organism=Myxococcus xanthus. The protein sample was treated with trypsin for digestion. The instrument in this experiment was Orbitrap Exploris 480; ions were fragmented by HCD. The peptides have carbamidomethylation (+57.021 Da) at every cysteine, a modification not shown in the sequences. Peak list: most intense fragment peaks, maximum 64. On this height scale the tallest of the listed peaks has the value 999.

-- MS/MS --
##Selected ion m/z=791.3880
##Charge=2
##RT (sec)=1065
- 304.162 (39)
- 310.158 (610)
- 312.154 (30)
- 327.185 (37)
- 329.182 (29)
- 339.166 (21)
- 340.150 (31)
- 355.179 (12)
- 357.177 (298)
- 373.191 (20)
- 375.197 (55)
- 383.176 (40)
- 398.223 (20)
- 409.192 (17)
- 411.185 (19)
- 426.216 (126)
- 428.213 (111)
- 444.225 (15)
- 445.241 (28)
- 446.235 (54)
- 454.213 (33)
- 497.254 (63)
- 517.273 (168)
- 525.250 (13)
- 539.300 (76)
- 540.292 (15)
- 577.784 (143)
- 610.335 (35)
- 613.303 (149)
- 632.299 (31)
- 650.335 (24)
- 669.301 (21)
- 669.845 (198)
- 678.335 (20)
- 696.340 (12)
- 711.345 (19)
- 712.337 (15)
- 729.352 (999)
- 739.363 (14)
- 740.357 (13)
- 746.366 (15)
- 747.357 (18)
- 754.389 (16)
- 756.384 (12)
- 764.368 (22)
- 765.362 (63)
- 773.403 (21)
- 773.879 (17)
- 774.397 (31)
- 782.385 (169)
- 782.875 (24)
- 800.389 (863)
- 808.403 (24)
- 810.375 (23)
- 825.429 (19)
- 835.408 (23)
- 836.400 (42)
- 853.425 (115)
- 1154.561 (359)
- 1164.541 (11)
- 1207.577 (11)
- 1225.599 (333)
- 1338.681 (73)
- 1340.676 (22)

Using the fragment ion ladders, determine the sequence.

Precursor m/z 791.3880, charge 2+, neutral mass 1580.761 Da.

Starting from water plus a proton (19.018), the y series reads from the C-terminus:
y2 304.162: +285.144 = a gap that may be E + R, or V + W (this step gives no order)
y3 375.197: +71.035 = A
y4 446.235: +71.038 = A
y5 517.273: +71.038 = A
y6 632.299: +115.026 = D
y7 729.352: +97.053 = P
y8 800.389: +71.037 = A
y9 1154.561: +354.172 = K(+226.08)
y10 1225.599: +71.038 = A
y11 1338.681: +113.082 = L/I
Last y ion to MH+: 243.09 = a gap that may be D + Q, or E + N, or G + W (this step gives no order)

In the b series, reading runs from the N-terminus and begins at a proton (1.007):
b 357.177: +356.170 = a gap (residues unknown)
b 428.213: +71.036 = A
b 782.385: +354.172 = K(+226.08)
b 853.425: +71.040 = A
b 1207.577: +354.152 = a gap (residues unknown)
From the final b ion to the full peptide (MH+, water subtracted): 356.18 = a gap (residues unknown)

Putting the steps together: (243.09 Da)LAK[+226.0776]APDAAA(285.144 Da). This is not a full sequence. L stands for leucine or isoleucine, which have the same mass.

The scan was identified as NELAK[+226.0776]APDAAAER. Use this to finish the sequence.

243.09 = NE (calculated 243.086)
285.144 = ER (calculated 285.144)
Its calculated mass is 1580.762 Da, and the precursor gives 1580.761.

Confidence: 90%
Peak assignments:
  729.352 y7
  800.389 y8
  1154.561 y9
  1225.599 y10
  357.177 b3
  669.845 y11 2+
  782.385 b5
  517.273 y5
  613.303 y10 2+
  577.784 y9 2+
  426.216 internal-AK[+226.0776]
  853.425 b6
  428.213 b4
  539.300 internal-LAK[+226.0776]
  1338.681 y11
  497.254 internal-AK[+226.0776]A
  765.362 b5-NH3
  375.197 y3
  446.235 y4
  836.400 b6-NH3
  304.162 y2
  610.335 internal-LAK[+226.0776]A
  632.299 y6
  340.150 b3-NH3
  329.182 a3
  782.875 prec-NH3 2+
  835.408 b6-H2O
  764.368 b5-H2O
  339.166 b3-H2O
  398.223 internal-AK[+226.0776]-CO
  411.185 b4-NH3
  825.429 a6
  711.345 y7-H2O
  754.389 a5
  1207.577 b10